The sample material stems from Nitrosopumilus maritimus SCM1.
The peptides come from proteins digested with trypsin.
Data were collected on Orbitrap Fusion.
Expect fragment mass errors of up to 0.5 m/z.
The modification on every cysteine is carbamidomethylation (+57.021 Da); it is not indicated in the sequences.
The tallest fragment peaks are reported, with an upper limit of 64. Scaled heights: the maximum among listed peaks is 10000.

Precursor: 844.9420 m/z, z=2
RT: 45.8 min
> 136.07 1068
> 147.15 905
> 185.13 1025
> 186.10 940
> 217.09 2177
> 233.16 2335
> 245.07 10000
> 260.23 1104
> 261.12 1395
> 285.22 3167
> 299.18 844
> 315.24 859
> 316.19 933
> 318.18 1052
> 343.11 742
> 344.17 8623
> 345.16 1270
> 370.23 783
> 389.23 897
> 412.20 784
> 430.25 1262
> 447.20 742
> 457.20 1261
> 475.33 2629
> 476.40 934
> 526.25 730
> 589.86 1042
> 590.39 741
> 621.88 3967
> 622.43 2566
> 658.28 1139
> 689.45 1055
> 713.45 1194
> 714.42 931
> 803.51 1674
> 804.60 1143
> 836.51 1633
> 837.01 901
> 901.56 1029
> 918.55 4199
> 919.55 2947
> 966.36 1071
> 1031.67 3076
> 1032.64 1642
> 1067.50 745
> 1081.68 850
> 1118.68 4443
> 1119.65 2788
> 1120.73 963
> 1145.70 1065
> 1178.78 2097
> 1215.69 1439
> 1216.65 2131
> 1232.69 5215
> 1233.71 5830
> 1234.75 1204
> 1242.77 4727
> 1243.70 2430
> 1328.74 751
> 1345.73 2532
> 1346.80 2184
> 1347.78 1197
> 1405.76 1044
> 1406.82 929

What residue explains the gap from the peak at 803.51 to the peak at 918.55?
Observed 115.04, residue mass 115.03, matched to aspartate (D).

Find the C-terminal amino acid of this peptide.
K (lysine).

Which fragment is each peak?
147.15 = y1+; 260.23 = y2+; 475.33 = y4+; 689.45 = y6+; 803.51 = y7+; 918.55 = y8+; 1031.67 = y9+; 1118.68 = y10+; 1232.69 = y11+; 1345.73 = y12+; 245.07 = b2+; 344.17 = b3+; 457.20 = b4+; 658.28 = b6+; 370.23 = y3-H2O+; 1215.69 = y11-NH3+; 1328.74 = y12-NH3+; 217.09 = a2+; 316.19 = a3+; 476.40 = y4+ 13C; 919.55 = y8+ 13C; 1032.64 = y9+ 13C; 1119.65 = y10+ 13C; 1346.80 = y12+ 13C

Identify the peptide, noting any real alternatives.
#1 DEVLNSIDNTLSQLK (confidence 99%)

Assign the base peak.
The ion b2+ accounts for m/z 245.07: the first 2 residues (DE), charge 1+.

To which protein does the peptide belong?
histidine kinase (Nmar_1076, A9A4J4), residues 454 to 468.

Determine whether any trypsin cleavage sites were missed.
None were missed.

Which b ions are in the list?
b2, b3, b4 and b6.